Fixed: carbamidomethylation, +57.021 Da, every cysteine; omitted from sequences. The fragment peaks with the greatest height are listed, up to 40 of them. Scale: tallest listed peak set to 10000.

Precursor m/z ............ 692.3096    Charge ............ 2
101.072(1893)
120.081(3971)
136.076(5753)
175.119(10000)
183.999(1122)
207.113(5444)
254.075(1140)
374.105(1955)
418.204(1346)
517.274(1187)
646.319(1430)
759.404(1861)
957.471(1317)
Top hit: AYQDM(ox)LEVNER
Estimated confidence: probable
Elemental formula: C57H90N16O22S; Theoretical neutral mass: 1382.6136 Da; Error: -6.5 ppm; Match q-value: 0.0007
Ion assignments: imm. Q at 101.072, imm. Y at 136.076, y1 at 175.119, a2 at 207.113, y3 at 418.204, y4 at 517.274, y5 at 646.319, y6 at 759.404, y8-CH4SO at 957.471

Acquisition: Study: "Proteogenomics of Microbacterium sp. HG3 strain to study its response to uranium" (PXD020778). Origin (species): Microbacterium sp. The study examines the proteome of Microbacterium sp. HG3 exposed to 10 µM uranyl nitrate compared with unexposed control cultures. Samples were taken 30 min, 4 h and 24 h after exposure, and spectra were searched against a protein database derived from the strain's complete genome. Conditions of this sample: strain: HG3. Proteolysis was carried out with trypsin. MS instrument: Q Exactive HF.